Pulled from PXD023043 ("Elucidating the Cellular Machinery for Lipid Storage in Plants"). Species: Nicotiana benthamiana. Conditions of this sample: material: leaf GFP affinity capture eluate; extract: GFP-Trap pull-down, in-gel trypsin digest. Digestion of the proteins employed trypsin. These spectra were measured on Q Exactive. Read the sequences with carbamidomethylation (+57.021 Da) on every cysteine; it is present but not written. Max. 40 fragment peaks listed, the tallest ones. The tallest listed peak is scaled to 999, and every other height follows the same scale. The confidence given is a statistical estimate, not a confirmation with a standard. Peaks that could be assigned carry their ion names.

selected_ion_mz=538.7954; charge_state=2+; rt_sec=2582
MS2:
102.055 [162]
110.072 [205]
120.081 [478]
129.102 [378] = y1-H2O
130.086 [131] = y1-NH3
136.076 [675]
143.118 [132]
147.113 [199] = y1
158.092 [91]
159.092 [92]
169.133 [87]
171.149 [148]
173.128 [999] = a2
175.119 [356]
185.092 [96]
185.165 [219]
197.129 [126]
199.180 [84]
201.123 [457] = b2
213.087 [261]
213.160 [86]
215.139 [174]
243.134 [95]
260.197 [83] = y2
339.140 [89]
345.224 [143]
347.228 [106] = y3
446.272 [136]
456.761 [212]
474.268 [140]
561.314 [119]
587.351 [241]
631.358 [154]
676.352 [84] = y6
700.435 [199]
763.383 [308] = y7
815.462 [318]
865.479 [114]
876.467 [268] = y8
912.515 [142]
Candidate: SLLSDVDSLK, probability 99%
Mods: none | Molecular formula: C46H81N11O18 | Error: +0.1 ppm | Bond coverage: 6 of 9 | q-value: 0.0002 | Measured neutral mass: 1075.576 Da